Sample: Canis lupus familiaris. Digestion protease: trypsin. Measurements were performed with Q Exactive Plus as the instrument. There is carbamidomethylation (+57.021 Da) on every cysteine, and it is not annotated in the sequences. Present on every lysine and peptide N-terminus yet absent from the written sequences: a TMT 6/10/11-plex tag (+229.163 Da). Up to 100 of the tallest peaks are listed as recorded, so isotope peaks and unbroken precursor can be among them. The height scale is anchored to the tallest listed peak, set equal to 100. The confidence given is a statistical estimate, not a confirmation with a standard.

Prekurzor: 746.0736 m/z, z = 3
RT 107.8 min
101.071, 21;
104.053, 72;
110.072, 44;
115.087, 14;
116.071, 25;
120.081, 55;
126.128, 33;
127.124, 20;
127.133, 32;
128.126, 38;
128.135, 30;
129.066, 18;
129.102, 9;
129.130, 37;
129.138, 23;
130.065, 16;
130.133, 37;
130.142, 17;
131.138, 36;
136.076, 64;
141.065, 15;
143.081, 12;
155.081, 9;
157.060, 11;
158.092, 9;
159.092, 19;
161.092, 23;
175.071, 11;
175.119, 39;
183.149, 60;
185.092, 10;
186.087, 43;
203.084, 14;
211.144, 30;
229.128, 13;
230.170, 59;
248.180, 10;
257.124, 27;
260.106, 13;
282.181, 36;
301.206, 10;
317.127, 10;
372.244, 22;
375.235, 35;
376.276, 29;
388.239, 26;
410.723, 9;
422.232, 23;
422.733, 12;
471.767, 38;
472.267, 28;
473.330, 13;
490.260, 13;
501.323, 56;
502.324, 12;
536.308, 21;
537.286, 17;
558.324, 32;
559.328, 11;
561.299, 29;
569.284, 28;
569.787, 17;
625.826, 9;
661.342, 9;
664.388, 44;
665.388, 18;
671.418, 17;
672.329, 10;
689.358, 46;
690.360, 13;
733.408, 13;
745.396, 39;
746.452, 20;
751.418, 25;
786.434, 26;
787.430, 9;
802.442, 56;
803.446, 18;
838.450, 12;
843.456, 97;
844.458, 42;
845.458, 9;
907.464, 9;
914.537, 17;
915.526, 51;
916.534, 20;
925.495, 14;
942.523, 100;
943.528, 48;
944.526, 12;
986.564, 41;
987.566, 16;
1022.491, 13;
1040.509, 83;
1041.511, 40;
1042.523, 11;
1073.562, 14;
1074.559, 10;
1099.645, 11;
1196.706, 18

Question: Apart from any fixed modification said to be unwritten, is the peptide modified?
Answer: Modifications to report: none.

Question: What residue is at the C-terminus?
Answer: Arginine, R.

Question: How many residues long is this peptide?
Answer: Residues: 19.

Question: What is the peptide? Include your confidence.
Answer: SALYSSSDPLALLQADTVR
P(correct): 99%

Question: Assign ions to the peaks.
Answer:
  175.119 y1
  375.235 y3
  490.260 y4
  561.299 y5
  689.358 y6
  802.442 y7
  915.526 y8
  986.564 y9
  1099.645 y10
  1196.706 y11
  388.239 b2
  501.323 b3
  664.388 b4
  751.418 b5
  838.450 b6
  1040.509 b8
  158.092 y1-NH3
  672.329 y6-NH3
  733.408 b5-H2O
  907.464 b7-H2O
  1022.491 b8-H2O
  473.330 a3
  282.181 int(PLA)
  101.071 Imm-Q
  136.076 Imm-Y
  230.170 cleaved tag
  126.128 reporter
  127.124 reporter
  127.133 reporter
  128.126 reporter
  128.135 reporter
  129.130 reporter
  129.138 reporter
  130.133 reporter
  130.142 reporter
  131.138 reporter
  502.324 b3 isotope
  665.388 b4 isotope
  690.360 y6 isotope
  803.446 y7 isotope
  916.534 y8 isotope
  987.566 y9 isotope
  1041.511 b8 isotope
  1042.523 b8 2nd isotope

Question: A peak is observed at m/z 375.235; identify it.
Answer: Identity of m/z 375.235: y3 - the last 3 residues (TVR), charge 1+.